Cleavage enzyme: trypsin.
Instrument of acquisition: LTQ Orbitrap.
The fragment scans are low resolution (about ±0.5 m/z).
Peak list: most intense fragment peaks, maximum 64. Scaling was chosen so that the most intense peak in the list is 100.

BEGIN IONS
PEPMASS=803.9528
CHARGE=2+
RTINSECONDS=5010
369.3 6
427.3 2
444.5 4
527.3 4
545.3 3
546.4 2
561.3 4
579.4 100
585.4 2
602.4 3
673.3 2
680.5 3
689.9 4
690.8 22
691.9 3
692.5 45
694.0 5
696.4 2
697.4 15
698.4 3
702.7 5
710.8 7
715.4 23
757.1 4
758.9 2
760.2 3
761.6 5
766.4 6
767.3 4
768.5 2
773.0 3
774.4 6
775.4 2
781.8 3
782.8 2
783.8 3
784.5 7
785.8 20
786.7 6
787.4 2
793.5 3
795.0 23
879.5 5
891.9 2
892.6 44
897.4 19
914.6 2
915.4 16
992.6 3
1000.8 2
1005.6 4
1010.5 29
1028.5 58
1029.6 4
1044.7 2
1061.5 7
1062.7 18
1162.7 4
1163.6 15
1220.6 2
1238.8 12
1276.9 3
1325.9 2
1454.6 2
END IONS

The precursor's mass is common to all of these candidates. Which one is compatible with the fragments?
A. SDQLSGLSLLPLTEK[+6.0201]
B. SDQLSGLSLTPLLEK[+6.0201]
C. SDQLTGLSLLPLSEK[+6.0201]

C (SDQLTGLSLLPLSEK[+6.0201]). The counts of b and y ions that match are 7 for A, 7 for B and 19 for C.

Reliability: 99%
Peak assignments:
  369.3 y3
  427.3 b4-NH3
  527.3 b5-H2O
  545.3 b5
  561.3 y5-H2O
  579.4 y5
  585.4 b6-NH3
  602.4 b6
  692.5 y6
  697.4 b7-H2O
  715.4 b7
  784.5 b8-H2O
  795.0 precursor-H2O 2+
  892.6 y8
  897.4 b9-H2O
  915.4 b9
  1005.6 y9
  1010.5 b10-H2O
  1028.5 b10
  1029.6 b10 isotope
  1044.7 y10-H2O
  1062.7 y10
  1163.6 y11
  1238.8 b12
  1276.9 y12
  1325.9 b13